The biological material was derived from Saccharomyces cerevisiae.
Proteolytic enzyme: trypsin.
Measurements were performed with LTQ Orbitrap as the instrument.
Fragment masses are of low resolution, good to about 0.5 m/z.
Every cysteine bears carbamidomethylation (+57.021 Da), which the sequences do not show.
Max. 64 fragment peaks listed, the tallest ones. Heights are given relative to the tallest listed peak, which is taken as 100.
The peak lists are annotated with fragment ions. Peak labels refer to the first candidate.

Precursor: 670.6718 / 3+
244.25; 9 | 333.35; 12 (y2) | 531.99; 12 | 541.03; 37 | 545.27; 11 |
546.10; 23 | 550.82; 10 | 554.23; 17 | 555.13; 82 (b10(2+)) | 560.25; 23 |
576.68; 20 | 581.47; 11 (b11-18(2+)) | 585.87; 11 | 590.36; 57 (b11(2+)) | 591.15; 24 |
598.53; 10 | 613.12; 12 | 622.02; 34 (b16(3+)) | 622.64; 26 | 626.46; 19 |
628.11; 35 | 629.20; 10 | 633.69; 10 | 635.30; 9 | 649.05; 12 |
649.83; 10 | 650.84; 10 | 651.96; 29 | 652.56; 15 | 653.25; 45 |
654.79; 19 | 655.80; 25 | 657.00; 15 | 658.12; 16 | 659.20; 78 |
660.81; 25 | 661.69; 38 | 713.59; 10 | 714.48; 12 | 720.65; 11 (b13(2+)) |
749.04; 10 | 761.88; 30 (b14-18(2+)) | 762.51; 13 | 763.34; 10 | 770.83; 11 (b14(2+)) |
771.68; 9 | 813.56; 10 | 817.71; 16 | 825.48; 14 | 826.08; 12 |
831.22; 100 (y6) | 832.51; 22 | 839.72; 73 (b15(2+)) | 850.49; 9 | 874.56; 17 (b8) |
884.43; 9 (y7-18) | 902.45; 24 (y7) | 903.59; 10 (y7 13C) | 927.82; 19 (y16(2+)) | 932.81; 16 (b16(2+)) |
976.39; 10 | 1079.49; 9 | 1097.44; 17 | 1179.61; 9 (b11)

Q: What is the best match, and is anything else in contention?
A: RPVEFSTGPHAPYTHWK 99%

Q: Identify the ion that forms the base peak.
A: The peak at m/z 831.22 is y6: the last 6 residues (PYTHWK), charge 1+.

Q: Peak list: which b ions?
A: b8, b10, b11, b13, b14, b15 and b16.

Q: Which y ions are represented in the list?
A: y2, y6, y7 and y16.